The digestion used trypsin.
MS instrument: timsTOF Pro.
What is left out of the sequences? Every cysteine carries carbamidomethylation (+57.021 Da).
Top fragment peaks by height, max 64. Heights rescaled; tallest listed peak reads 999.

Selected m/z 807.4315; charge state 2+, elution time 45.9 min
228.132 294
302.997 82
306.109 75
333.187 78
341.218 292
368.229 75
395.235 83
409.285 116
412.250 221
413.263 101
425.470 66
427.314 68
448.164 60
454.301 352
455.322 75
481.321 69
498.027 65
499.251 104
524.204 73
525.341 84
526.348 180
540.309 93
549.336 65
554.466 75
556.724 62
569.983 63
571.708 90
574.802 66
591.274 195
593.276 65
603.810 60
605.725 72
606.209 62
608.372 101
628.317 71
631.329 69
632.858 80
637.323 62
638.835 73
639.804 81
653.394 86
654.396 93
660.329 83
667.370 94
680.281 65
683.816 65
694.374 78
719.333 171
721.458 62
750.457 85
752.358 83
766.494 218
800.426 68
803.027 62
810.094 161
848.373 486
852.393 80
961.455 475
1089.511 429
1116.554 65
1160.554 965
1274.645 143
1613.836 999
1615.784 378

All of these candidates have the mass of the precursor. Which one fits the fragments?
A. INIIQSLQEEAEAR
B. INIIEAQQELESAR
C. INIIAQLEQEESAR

It's C: INIIAQLEQEESAR. Matches among the b and y ions: 5 for A, 6 for B and 13 for C.

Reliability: 0.99
Assignments: y3 333.187, y5 591.274, y6 719.333, y7 848.373, y8 961.455, y9 1089.511, y10 1160.554, y11++ 637.323, b2 228.132, b3 341.218, b4 454.301, b5 525.341, b6 653.394, y11-H2O++ 628.317, int(QLEQ) 499.251